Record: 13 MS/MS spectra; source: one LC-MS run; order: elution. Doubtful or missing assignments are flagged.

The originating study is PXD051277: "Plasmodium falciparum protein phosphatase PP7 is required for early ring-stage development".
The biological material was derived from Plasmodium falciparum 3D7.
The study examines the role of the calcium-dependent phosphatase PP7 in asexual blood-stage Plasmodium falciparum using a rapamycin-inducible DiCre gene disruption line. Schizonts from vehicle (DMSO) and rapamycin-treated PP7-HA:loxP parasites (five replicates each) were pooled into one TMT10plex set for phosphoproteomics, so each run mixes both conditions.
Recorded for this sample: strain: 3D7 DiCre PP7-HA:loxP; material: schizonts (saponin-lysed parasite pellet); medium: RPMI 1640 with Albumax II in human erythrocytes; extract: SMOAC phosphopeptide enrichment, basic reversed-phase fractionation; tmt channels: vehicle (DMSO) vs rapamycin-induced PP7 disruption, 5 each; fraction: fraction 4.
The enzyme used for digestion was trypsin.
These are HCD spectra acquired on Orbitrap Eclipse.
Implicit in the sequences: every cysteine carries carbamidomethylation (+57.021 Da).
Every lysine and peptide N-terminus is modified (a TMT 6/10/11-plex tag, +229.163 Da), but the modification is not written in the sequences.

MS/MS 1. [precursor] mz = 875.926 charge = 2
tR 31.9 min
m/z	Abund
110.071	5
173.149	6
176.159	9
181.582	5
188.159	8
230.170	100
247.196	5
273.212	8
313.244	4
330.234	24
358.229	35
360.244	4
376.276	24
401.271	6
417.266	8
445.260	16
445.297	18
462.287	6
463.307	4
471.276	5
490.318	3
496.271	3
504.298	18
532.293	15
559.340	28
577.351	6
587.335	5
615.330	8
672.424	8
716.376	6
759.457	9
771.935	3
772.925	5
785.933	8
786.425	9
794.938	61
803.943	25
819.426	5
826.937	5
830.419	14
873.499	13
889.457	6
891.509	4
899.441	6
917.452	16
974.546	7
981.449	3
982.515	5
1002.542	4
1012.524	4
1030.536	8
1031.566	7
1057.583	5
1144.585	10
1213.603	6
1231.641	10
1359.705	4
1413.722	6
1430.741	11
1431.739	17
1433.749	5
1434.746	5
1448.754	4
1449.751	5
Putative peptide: QSSM(ox)TNSINS(ph)K (90%); or QSSM(ox)TNS(ph)INSK (5%)
Positional isomers that this scan does not fully resolve.
Formula: C62[13C]8H122N17[15N]2O28PS
Protein match: Uncharacterized protein (PF3D7_0822900, Q8IB63)
Residues: 985-995
Measured neutral mass: 1749.837 Da
Labelled peaks (top candidate): tag ion (230.170), a1 (330.234), b1 (358.229), y1 (376.276), a2 (417.266), b2 (445.260), y2-H3PO4 (445.297), a3 (504.298), b3 (532.293), y3-H3PO4 (559.340), b4-CH4SO (615.330), y4-H3PO4 (672.424), b5-CH4SO (716.376), y5-H3PO4 (759.457), parent-H3PO4^2 (826.937), b6-CH4SO (830.419), y6-H3PO4 (873.499), b7-CH4SO (917.452), y7-H3PO4 (974.546), b7 (981.449), b8-CH4SO (1030.536), b9-CH4SO (1144.585)

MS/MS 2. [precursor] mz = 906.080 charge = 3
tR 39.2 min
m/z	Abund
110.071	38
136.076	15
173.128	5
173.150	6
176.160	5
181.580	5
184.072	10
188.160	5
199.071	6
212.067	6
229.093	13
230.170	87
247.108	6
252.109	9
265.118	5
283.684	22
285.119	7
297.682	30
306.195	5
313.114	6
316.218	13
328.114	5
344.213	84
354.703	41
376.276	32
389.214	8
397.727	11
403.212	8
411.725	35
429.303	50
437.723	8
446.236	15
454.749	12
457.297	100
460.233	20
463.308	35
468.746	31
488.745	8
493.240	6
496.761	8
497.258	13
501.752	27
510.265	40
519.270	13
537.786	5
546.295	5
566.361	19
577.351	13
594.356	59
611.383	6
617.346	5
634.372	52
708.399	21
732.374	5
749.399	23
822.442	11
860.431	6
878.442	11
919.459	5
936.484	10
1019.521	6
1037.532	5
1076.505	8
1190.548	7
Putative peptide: NIHNNNTVEYNS(ph)EEDGNSK (85%); or NIHNNNTVEY(ph)NSEEDGNSK (10%)
Positional isomers that this scan does not fully resolve.
Formula: C103[13C]8H173N30[15N]2O45P
Protein match: Uncharacterized protein (PF3D7_1313500, Q8IEH8)
Residues: 745-763
Measured neutral mass: 2715.218 Da
Labelled peaks (top candidate): Imm-H (110.071), Imm-Y (136.076), int(NN) (229.093), tag ion (230.170), int(HN) (252.109), b3^2 (297.682), a1 (316.218), b1 (344.213), b4^2 (354.703), y1 (376.276), b5-NH3^2 (403.212), b5^2 (411.725), a2 (429.303), b2 (457.297), b6-NH3^2 (460.233), y2 (463.308), b6^2 (468.746), b7-H2O^2 (510.265), b7^2 (519.270), a3 (566.361), y3 (577.351), b3 (594.356), y4-NH3 (617.346), y4 (634.372), b4 (708.399), y5-NH3 (732.374), y5 (749.399), b5 (822.442), y6-H2O (860.431), y6 (878.442), b6-NH3 (919.459), b6 (936.484), b7-H2O (1019.521), b7 (1037.532), y8-H3PO4 (1076.505), y9-H3PO4 (1190.548)

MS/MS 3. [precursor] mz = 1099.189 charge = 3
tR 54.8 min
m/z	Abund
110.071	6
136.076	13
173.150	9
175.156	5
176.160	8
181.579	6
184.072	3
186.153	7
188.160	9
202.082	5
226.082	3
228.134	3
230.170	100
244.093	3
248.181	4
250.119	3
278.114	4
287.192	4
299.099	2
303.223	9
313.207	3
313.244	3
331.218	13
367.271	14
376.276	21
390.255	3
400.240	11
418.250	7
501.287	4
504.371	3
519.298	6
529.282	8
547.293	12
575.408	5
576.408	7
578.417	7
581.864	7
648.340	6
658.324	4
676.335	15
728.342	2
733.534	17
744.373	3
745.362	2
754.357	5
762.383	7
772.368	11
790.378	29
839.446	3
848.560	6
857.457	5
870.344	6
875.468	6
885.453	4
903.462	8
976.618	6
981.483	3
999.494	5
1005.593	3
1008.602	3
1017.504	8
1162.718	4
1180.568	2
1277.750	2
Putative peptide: TSEENINYNS(ph)NNSNENSVQDKK (45%); or TSEENINYNSNNS(ph)NENSVQDKK (45%)
Positional isomers that this scan does not fully resolve.
Protein match: RNA-binding protein musashi, putative (PF3D7_0916700, Q8I2Y5)
Residues: 2-23
Measured neutral mass: 3294.545 Da
Labelled peaks (top candidate): Imm-Y (136.076), int(NS-H2O) (184.072), int(NS) (202.082), int(EN-H2O) (226.082), int(NI) (228.134), tag ion (230.170), int(EN) (244.093), int(NY-CO) (250.119), int(NY) (278.114), a1 (303.223), b1 (331.218), y2^2 (367.271), y1 (376.276), a2 (390.255), b2-H2O (400.240), b2 (418.250), a3 (519.298), b3-H2O (529.282), b3 (547.293), y6^2 (581.864), a4 (648.340), b4-H2O (658.324), b4 (676.335), y2 (733.534), a5 (762.383), b5-H2O (772.368), b5 (790.378), y3 (848.560), a6 (875.468), b6-H2O (885.453), b6 (903.462), y4 (976.618), b7-H2O (999.494), b7 (1017.504), y6 (1162.718), b8 (1180.568)

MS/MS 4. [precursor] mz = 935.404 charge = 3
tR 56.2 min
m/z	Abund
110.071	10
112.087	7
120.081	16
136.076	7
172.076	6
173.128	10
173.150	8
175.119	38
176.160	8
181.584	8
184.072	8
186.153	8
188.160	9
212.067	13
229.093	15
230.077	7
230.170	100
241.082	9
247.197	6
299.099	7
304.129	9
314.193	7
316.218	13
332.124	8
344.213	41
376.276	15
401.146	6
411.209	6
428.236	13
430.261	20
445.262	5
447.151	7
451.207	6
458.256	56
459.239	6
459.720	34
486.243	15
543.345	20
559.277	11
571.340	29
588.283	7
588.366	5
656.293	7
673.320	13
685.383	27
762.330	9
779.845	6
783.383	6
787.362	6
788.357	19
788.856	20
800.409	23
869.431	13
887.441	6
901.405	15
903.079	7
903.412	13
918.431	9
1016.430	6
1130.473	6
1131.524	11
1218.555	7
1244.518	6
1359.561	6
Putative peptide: NNLNDS(ph)FDSLNNNDNNNMNRR (90%); or NNLNDSFDS(ph)LNNNDNNNMNRR (5%)
Positional isomers that this scan does not fully resolve.
Formula: C104[13C]4H172N38[15N]O45PS
Protein match: GYF domain-containing protein (PF3D7_0604500, C6KSP3)
Residues: 224-244
Measured neutral mass: 2803.190 Da
Labelled peaks (top candidate): Imm-R-NH3 (112.087), Imm-F (120.081), y1 (175.119), int(NN) (229.093), int(ND) (230.077), tag ion (230.170), y2-NH3 (314.193), a1 (316.218), b1 (344.213), y3-NH3 (428.236), a2 (430.261), y3 (445.262), y7-NH3^2 (451.207), b2 (458.256), y7^2 (459.720), a3 (543.345), y4-NH3 (559.277), b3 (571.340), y5-NH3 (673.320), b4 (685.383), y13-NH3^2 (779.845), b5-NH3 (783.383), y6-NH3 (787.362), y13^2 (788.357), y13^2+i (788.856), b5 (800.409), b6-H3PO4 (869.431), y7-NH3 (901.405), y7 (918.431), y8-NH3 (1016.430), y9-NH3 (1130.473), b8-H3PO4 (1131.524), b9-H3PO4 (1218.555), y10-NH3 (1244.518)

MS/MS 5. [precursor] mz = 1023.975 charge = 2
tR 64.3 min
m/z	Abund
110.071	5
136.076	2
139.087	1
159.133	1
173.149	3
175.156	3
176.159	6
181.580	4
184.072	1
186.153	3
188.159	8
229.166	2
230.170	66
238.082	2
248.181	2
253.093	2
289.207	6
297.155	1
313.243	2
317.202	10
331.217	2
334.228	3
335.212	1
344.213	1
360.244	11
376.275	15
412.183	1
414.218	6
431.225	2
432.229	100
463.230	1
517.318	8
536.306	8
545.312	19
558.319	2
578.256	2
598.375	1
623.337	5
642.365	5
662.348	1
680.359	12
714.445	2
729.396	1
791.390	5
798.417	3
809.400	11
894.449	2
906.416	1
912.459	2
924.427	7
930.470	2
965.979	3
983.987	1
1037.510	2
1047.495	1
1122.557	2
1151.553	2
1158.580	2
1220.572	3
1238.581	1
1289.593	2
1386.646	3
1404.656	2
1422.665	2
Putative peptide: SDLPSS(ph)NIDEGSCK (90%); or SDLPS(ph)SNIDEGSCK (10%)
Positional isomers that this scan does not fully resolve.
Formula: C75[13C]8H138N19[15N]2O34PS
Protein match: Uncharacterized protein (PF3D7_0308300, O77324)
Residues: 302-315
Measured neutral mass: 2045.935 Da
Labelled peaks (top candidate): tag ion (230.170), a1 (289.207), b1 (317.202), y1 (376.275), b2-H2O (414.218), b2 (432.229), a3 (517.318), y2 (536.306), b3 (545.312), y3 (623.337), b4 (642.365), y4-H2O (662.348), y4 (680.359), b5 (729.396), y5-H2O (791.390), b6-H3PO4 (798.417), y5 (809.400), y6-H2O (906.416), b7-H3PO4 (912.459), y6 (924.427), y7 (1037.510), y8 (1151.553), y9-H3PO4 (1220.572), y11-H3PO4 (1404.656)

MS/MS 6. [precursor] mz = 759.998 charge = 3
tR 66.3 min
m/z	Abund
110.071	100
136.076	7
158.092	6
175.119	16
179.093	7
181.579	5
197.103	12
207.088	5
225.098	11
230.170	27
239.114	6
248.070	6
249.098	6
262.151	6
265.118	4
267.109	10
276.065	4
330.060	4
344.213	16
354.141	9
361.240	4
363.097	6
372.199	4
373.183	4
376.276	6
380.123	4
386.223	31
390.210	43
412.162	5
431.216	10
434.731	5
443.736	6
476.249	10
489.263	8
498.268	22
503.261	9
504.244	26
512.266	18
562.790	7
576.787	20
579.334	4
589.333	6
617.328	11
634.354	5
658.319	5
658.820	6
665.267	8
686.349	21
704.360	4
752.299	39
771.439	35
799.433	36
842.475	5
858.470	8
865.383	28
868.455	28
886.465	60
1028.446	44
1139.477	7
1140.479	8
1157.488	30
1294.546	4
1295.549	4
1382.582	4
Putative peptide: NCLS(ph)ISHEYISCDQSR (55%); or NCLSIS(ph)HEYISCDQSR (45%)
Positional isomers that this scan does not fully resolve.
Protein match: Atypical protein kinase, ABC-1 family, putative (PF3D7_1414500, A0A144A1E4)
Residues: 493-508
Measured neutral mass: 2276.972 Da
Labelled peaks (top candidate): Imm-H (110.071), Imm-Y (136.076), y1-NH3 (158.092), y1 (175.119), int(SH-CO) (197.103), int(SH-H2O) (207.088), int(SH) (225.098), tag ion (230.170), int(HE-CO) (239.114), int(SC) (248.070), int(HE-H2O) (249.098), y2 (262.151), int(HE) (267.109), int(CD) (276.065), b1 (344.213), int(SHE) (354.141), int(SCD) (363.097), y3-H2O (372.199), y3-NH3 (373.183), y3 (390.210), a2 (476.249), b2 (504.244), b7-H3PO4^2 (512.266), b8-H3PO4^2 (576.787), a3 (589.333), b3 (617.328), b9-H3PO4^2 (658.319), b9-H3PO4^2+i (658.820), y5 (665.267), b4-H3PO4 (686.349), y6 (752.299), b5-H3PO4 (799.433), y7 (865.383), b6-H3PO4 (886.465), y8 (1028.446), y9-H2O (1139.477), y9-H2O+i (1140.479), y9 (1157.488), y10 (1294.546), y10+i (1295.549)

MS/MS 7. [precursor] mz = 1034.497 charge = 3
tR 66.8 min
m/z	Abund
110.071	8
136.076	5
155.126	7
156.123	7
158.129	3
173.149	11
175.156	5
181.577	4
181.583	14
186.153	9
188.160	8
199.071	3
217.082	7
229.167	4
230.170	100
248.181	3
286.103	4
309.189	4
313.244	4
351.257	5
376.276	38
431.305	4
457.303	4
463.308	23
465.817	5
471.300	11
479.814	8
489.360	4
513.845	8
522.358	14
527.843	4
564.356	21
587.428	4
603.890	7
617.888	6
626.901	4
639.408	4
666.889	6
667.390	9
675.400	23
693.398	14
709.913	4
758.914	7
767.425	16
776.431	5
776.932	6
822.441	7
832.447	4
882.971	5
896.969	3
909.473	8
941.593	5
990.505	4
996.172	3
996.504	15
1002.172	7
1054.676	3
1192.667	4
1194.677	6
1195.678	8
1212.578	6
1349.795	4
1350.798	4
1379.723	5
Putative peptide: KRTNIYDS(ph)DEESESSEETSK (99%)
Formula: C117[13C]12H209N29[15N]3O53P
Protein match: MSP7-like protein (PF3D7_1334500, Q8IDY3)
Residues: 296-315
Measured neutral mass: 3100.469 Da
Labelled peaks: Imm-Y (136.076), int(ES-H2O) (199.071), int(ES) (217.082), tag ion (230.170), y1 (376.276), y2 (463.308), b4-NH3^2 (471.300), b4^2 (479.814), b5-NH3^2 (527.843), y3 (564.356), b1 (587.428), b6^2 (617.888), b7-NH3^2 (666.889), b7-NH3^2+i (667.390), b7^2 (675.400), y4 (693.398), b8-H3PO4^2 (709.913), b9-H3PO4^2 (767.425), y5 (822.441), y6 (909.473), b4-NH3 (941.593), y7 (996.504), b5-NH3 (1054.676), y9 (1212.578), b7 (1349.795), b7+i (1350.798)

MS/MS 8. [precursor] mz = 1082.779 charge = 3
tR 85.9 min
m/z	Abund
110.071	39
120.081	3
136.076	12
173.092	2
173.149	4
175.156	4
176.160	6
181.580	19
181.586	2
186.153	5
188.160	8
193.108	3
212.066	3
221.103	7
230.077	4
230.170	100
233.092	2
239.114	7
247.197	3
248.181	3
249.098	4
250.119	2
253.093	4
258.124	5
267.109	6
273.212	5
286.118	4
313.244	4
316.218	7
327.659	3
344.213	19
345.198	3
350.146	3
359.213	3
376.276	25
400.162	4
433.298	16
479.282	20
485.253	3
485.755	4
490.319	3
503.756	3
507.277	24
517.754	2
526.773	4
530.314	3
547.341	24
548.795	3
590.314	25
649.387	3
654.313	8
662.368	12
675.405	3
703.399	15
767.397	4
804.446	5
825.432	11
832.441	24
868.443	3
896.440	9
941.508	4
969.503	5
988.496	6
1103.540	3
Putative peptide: NYM(ox)IEHT(ph)ANDDNSS(ph)FNYYDNGK (35%); or NYM(ox)IEHT(ph)ANDDNS(ph)SFNYYDNGK (30%); or NYM(ox)IEHTANDDNS(ph)S(ph)FNYYDNGK (30%)
Positional isomers that this scan does not fully resolve.
Protein match: Uncharacterized protein (PF3D7_0212500, O96205)
Residues: 943-964
Measured neutral mass: 3245.315 Da
Labelled peaks (top candidate): Imm-H (110.071), Imm-F (120.081), Imm-Y (136.076), int(ND) (230.077), tag ion (230.170), int(EH-CO) (239.114), int(EH-H2O) (249.098), int(EH) (267.109), a1 (316.218), b1 (344.213), y1 (376.276), y2 (433.298), a2 (479.282), b2 (507.277), y3-NH3 (530.314), y3 (547.341), b3-CH4SO (590.314), b3 (654.313), y4 (662.368), b4-CH4SO (703.399), b4 (767.397), y5 (825.432), b5-CH4SO (832.441), a5 (868.443), b5 (896.440), b6-CH4SO (969.503), y6 (988.496)

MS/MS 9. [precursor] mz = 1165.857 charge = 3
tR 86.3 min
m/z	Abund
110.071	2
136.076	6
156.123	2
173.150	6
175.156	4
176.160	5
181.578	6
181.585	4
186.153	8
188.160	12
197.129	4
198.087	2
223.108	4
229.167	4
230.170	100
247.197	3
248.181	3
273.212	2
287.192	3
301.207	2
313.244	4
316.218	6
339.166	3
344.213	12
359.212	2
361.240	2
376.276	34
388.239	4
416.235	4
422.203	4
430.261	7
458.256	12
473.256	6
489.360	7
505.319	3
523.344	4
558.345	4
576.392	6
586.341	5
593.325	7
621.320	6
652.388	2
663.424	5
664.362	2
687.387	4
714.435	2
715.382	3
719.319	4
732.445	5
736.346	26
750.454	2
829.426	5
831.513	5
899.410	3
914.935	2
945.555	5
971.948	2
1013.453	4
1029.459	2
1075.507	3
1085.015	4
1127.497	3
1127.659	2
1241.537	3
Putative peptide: NNYDYNNNKNDDDDS(ph)INVS(ph)SSLK (95%)
Formula: C131[13C]12H224N35[15N]3O59P2
Protein match: Ubiquitin carboxyl-terminal hydrolase 1, putative (PF3D7_0104300, Q8I296)
Residues: 1965-1987
Measured neutral mass: 3494.549 Da
Labelled peaks: Imm-Y (136.076), tag ion (230.170), a1 (316.218), b1 (344.213), y1 (376.276), a2 (430.261), b2 (458.256), y2 (489.360), y3 (576.392), a3 (593.325), b3 (621.320), y4 (663.424), b4-NH3 (719.319), y5-H3PO4 (732.445), b4 (736.346), y6-H3PO4 (831.513), b5 (899.410), y7-H3PO4 (945.555), b12^2 (971.948), b6 (1013.453), b13^2 (1029.459), b7 (1127.497), b8 (1241.537)

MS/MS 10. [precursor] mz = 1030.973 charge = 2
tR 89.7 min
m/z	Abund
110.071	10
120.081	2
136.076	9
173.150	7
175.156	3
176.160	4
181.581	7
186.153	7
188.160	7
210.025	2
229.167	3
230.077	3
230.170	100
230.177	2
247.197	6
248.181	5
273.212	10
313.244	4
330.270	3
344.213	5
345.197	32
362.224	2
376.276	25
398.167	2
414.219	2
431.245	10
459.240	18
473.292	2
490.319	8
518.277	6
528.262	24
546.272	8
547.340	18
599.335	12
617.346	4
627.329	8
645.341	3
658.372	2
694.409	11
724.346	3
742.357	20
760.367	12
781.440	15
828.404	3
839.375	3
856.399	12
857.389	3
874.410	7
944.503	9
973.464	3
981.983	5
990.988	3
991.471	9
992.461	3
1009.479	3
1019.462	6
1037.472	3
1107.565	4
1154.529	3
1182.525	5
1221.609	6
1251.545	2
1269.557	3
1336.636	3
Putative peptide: DNS(ph)VDNYYSFGNK (99%)
Formula: C82[13C]8H132N19[15N]2O32P
Protein match: Putative E3 ubiquitin-protein ligase protein PFF1365c (PFF1365c, C6KTB7)
Residues: 4641-4653
Measured neutral mass: 2059.931 Da
Labelled peaks: Imm-F (120.081), Imm-Y (136.076), int(DN) (230.077), tag ion (230.170), b1 (345.197), y1 (376.276), a2 (431.245), b2 (459.240), y2-NH3 (473.292), y2 (490.319), b3-H3PO4 (528.262), y3 (547.340), b4-H3PO4 (627.329), y4 (694.409), b5-H3PO4 (742.357), y5 (781.440), b6-H3PO4 (856.399), y6 (944.503), parent-H3PO4^2 (981.983), b7-H3PO4 (1019.462), y7 (1107.565), b8-H3PO4 (1182.525), y8 (1221.609), b9-H3PO4 (1269.557), y9 (1336.636)

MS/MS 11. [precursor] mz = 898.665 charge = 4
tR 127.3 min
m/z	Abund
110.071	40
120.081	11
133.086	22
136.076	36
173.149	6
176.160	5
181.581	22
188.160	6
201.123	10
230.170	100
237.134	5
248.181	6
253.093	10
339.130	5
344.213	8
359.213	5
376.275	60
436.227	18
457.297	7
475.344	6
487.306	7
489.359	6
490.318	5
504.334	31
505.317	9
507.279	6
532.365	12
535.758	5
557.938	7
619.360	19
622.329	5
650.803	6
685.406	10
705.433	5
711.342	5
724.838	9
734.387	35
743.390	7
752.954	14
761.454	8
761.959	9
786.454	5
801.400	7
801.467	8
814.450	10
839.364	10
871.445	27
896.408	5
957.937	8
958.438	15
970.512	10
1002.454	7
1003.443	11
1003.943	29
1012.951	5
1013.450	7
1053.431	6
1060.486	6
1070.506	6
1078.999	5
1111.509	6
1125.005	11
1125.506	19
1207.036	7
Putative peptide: YNYERDETFCS(ph)LTDLEYIVHDDQK (45%); or YNYERDETFCSLT(ph)DLEYIVHDDQK (30%); or YNYERDETFCSLTDLEY(ph)IVHDDQK (5%)
Positional isomers that this scan does not fully resolve.
Protein match: Uncharacterized protein (PF3D7_1217500, Q8I5N3)
Residues: 99-122
Measured neutral mass: 3590.631 Da
Labelled peaks (top candidate): Imm-H (110.071), Imm-F (120.081), Imm-Y (136.076), tag ion (230.170), y1 (376.275), y5^2 (436.227), y2-NH3 (487.306), y2 (504.334), b2 (507.279), b6^2 (535.758), y3 (619.360), b8^2 (650.803), y4 (734.387), y5 (871.445), y6 (970.512), b14-H3PO4^2 (1003.443), b6 (1070.506)

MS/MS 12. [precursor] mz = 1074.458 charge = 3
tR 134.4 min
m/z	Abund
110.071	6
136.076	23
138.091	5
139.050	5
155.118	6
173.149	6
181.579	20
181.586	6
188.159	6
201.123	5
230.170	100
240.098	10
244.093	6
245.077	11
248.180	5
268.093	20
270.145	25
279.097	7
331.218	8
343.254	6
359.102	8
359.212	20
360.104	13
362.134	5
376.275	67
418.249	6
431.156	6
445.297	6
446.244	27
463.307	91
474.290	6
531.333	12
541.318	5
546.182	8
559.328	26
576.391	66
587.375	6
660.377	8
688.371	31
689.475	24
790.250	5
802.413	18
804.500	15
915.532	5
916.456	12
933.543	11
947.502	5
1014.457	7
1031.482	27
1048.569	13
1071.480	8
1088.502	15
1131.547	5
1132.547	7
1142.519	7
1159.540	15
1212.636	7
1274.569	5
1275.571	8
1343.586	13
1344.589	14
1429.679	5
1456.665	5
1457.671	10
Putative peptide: ESLENNDGADS(ph)ICS(ph)EYDEDILSK (45%); or ESLENNDGADSICS(ph)EY(ph)DEDILSK (30%); or ESLENNDGADS(ph)ICSEY(ph)DEDILSK (25%)
Positional isomers that this scan does not fully resolve.
Protein match: Importin-7, putative (PF3D7_0706000, C0H4L1)
Residues: 940-962
Measured neutral mass: 3220.352 Da
Labelled peaks (top candidate): Imm-Y (136.076), int(SL) (201.123), tag ion (230.170), int(EN) (244.093), int(DE) (245.077), int(YD) (279.097), a1 (331.218), b1 (359.212), int(DED) (360.104), y1 (376.275), a2 (418.249), y2-H2O (445.297), b2 (446.244), y2 (463.307), a3 (531.333), b3-H2O (541.318), b3 (559.328), y3 (576.391), a4 (660.377), b4 (688.371), y4 (689.475), b5 (802.413), y5 (804.500), y6-H2O (915.532), b6 (916.456), y6 (933.543), b7-NH3 (1014.457), b7 (1031.482), y7 (1048.569), b8-NH3 (1071.480), b8 (1088.502), a9 (1131.547), b9-NH3 (1142.519), b9 (1159.540), b10 (1274.569), b11-H3PO4 (1343.586), b11-H3PO4+i (1344.589), b12-H3PO4 (1456.665)

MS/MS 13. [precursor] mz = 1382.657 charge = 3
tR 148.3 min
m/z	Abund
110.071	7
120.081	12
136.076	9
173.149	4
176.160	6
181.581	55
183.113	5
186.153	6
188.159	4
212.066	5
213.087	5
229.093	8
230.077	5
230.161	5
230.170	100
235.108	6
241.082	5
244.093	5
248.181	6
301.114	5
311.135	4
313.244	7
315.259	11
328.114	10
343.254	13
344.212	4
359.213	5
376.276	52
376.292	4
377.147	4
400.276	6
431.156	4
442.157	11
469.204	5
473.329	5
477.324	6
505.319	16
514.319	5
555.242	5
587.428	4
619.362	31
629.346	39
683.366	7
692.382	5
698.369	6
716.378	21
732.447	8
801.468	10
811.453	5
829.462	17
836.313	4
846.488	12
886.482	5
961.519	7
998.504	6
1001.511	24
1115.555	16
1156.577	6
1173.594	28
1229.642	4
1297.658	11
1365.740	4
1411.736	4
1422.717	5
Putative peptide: LGNDSIGDNIS(ph)IVDFNGENNVEVTFPDDNINEK (80%); or LGNDSIGDNISIVDFNGENNVEVT(ph)FPDDNINEK (20%)
Positional isomers that this scan does not fully resolve.
Protein match: Uncharacterized protein (PF3D7_0402400, Q8I202)
Residues: 122-154
Measured neutral mass: 4144.949 Da
Labelled peaks (top candidate): Imm-F (120.081), int(PD) (213.087), int(NN) (229.093), int(ND) (230.077), tag ion (230.170), int(EN) (244.093), int(NGE) (301.114), a1 (315.259), int(PDD) (328.114), b1 (343.254), y1 (376.276), int(DFN) (377.147), b2 (400.276), int(PDDN) (442.157), y2 (505.319), b3 (514.319), int(PDDNI) (555.242), y3 (619.362), b4 (629.346), b5-H2O (698.369), b5 (716.378), y4 (732.447), a6 (801.468), b6-H2O (811.453), b6 (829.462), y5 (846.488), b7 (886.482), y6 (961.519), b8 (1001.511), b9 (1115.555), y8-NH3 (1156.577), y8 (1173.594), b11-H3PO4 (1297.658)